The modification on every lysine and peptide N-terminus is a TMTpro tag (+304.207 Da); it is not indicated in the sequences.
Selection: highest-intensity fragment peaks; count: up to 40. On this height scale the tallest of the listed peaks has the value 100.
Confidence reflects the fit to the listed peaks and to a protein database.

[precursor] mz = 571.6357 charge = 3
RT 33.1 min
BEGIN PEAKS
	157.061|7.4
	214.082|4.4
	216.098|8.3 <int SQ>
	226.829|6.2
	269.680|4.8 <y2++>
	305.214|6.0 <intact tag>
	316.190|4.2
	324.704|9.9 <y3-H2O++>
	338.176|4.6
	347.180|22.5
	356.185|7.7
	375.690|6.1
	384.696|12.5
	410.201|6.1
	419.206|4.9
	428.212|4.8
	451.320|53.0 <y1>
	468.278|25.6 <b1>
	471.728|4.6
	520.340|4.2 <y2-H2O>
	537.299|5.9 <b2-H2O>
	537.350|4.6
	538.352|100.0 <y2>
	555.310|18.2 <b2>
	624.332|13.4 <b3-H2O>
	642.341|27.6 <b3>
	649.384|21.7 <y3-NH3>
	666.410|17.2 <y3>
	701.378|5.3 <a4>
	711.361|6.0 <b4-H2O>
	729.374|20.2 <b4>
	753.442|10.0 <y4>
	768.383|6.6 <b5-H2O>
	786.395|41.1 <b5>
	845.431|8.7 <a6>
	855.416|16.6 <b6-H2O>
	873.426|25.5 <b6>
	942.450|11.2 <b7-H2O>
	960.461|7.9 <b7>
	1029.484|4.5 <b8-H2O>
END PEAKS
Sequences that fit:
#1 YSSSGSSSQSK [high]
Modifications: only the fixed ones | Chemical formula: C59[13C]14H119N15[15N]4O27 | Calculated mass: 1711.8874 Da | Precursor mass error: -1.2 ppm | Matched intensity: 83% | Precursor neutral mass: 1711.885 Da | Stretches of unproven order: none

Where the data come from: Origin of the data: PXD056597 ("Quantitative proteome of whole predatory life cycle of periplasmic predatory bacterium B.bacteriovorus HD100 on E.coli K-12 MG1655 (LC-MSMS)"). Species of origin: Bdellovibrio bacteriovorus HD100. Experimental condition: strain: HD100 and K-12 MG1655; material: cell pellet; genotype: wild type; medium: Ca/HEPES buffer. Proteolysis: trypsin. For these measurements the instrument was Orbitrap Fusion Lumos.